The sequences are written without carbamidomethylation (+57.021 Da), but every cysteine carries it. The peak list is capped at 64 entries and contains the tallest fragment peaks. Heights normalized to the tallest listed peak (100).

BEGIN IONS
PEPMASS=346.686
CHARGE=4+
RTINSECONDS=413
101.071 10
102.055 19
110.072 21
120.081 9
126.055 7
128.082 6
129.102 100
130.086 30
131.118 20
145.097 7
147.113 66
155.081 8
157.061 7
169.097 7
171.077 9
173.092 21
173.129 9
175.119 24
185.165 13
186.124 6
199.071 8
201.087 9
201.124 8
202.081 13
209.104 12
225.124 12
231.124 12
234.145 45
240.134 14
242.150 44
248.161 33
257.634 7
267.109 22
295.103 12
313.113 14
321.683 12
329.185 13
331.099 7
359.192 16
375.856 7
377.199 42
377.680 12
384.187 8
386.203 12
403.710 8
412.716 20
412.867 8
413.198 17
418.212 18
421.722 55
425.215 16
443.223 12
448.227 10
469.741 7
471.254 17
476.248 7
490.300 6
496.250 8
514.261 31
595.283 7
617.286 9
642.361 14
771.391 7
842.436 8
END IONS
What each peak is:
101.071 imm(Q)
102.055 imm(E)
110.072 imm(H)
129.102 y1-H2O
130.086 y1-NH3
147.113 y1
173.092 int(AE-CO)
201.087 int(AE)
202.081 int(SN)
225.124 b2-NH3
242.150 b2
248.161 y2
257.634 y4^2+
267.109 int(HE)
321.683 y5^2+
329.185 b3
359.192 y3-H2O
377.199 y3
386.203 y6^2+
412.716 y7-H2O^2+
421.722 y7^2+
425.215 b4-H2O
443.223 b4
471.254 y8^2+
496.250 y4-H2O
514.261 y4
642.361 y5
771.391 y6
842.436 y7
Possible peptides:
#1 IQSNVAEKHETK (99%)
PTMs: none | Formula: C58H98N18O21 | Share of listed intensity explained: 64% | Bonds covered: 10 of 11 | Protein match: Uncharacterized protein (AXG93_3810s1100, A0A176VE94) | Order not shown by the fragments: I1-Q2

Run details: Sample from Marchantia polymorpha. The sample: run type: fraction series; material: thallus with rhizoids; pooled conditions: Tak-1, Tak-2, Mpfer-1, Mpmri-1; extract: strong cation exchange fractionation; fraction: SCX fraction 8. The digesting enzyme was trypsin. Spectra were recorded on Q Exactive Plus using HCD fragmentation.